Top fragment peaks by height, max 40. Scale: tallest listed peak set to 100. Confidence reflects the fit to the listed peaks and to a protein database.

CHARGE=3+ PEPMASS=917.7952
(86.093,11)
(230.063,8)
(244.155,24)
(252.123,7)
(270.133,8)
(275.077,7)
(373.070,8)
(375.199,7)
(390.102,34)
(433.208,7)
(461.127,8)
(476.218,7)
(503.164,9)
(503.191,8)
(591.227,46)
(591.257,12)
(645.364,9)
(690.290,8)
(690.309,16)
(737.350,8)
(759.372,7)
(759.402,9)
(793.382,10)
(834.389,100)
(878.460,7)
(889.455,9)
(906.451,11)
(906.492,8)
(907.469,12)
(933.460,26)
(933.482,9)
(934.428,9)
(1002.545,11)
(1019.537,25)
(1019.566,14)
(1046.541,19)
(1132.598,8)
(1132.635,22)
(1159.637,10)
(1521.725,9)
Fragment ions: internal NFL 375.20 | internal PATY 433.21 | internal LC(cam)ND 503.19 | b6 645.36 | y6 737.35 | b7 759.40 | y7 834.39 | b8-NH3 889.46 | y8 933.46 | b9-NH3 1002.55 | b9 1019.57 | y9 1046.54 | b10 1132.64 | y10 1159.64 | b13 1521.73
Shortlist: {"LPATYVNFLLC(cam)NDALIVPTYNDPK": 0.85, "something unlisted": 0.15}
Modified residues: carbamidomethylation on C11; Formula: C127H195N29O37S; Theoretical neutral mass: 2750.3989 Da; Precursor error: -12.8 ppm

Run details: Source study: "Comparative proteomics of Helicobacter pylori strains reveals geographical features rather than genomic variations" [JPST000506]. The sample: organism: Helicobacter pylori. Digest: trypsin.